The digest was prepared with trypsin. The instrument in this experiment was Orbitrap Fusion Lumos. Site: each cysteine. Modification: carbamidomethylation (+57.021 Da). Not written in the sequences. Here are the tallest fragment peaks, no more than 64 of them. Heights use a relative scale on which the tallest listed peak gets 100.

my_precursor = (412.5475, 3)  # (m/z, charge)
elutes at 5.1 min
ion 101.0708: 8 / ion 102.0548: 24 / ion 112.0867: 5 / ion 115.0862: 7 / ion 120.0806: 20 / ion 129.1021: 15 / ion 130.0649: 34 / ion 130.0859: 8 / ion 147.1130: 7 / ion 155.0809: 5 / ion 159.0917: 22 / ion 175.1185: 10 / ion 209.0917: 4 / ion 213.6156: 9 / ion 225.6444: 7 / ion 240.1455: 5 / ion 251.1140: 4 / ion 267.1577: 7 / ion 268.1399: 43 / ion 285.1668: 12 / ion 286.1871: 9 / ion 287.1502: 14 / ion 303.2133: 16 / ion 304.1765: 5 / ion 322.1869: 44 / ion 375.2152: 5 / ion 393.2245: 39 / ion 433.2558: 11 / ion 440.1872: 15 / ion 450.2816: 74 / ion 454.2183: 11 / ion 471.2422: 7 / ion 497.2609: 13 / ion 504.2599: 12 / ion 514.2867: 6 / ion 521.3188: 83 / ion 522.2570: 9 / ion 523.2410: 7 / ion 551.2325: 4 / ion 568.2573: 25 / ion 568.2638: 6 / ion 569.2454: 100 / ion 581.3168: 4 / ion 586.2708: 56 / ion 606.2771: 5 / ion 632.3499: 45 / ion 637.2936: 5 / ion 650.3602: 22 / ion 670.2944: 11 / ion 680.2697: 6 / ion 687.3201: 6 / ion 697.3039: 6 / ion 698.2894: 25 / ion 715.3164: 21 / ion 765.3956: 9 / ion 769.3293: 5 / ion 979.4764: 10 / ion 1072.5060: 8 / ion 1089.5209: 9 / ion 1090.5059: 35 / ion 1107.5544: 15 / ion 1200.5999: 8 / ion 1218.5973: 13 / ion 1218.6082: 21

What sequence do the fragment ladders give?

Given a precursor m/z of 412.5475 and a charge of 3+, the neutral mass equals 1234.621 Da.

y fragments, read from the C-terminus, starting with one water and one proton (19.018):
y1 147.1130: +128.0952 = K
y2 303.2133: +156.1003 = R
y3 450.2816: +147.0683 = F
y4 521.3188: +71.0372 = A
y5 650.3602: +129.0414 = E
From the last y ion up to MH+: 585.27 = an unresolved gap

b ladder as read from the N-terminus, with a proton (1.007) as the base:
b2 285.1668: +284.1595 = a gap consistent with Q + R
b3 471.2422: +186.0754 = W
b4 586.2708: +115.0286 = D
b5 715.3164: +129.0456 = E
b ion 1089.5209: +374.2045 = an unresolved gap
Last b ion to MH+ minus water: 128.10 = K

So far the sequence reads <284.1595>WDEAFRK, with masses in place of the unread parts.

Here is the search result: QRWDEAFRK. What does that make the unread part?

- QR: calculated 284.160, observed 284.1595
Peptide mass: 1234.621 Da (calculated).

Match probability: 99%
Identified fragments: 569.25 b4-NH3, 521.32 y4, 450.28 y3, 586.27 b4, 632.35 y5-H2O, 268.14 b2-NH3, 698.29 b5-NH3, 102.05 Imm-E, 159.09 Imm-W, 650.36 y5, 715.32 b5, 120.08 Imm-F, 303.21 y2, 129.10 y1-H2O, 285.17 b2, 433.26 y3-NH3, 454.22 b3-NH3, 1089.52 b8, 286.19 y2-NH3, 130.09 y1-NH3, 101.07 a1, 225.64 y3^2+, 471.24 b3, 147.11 y1, 267.16 b2-H2O, 697.30 b5-H2O, 568.26 b4-H2O, 687.32 a5, 375.22 int AFR, 304.18 int FR, 112.09 Imm-R-NH3, 769.33 b6-NH3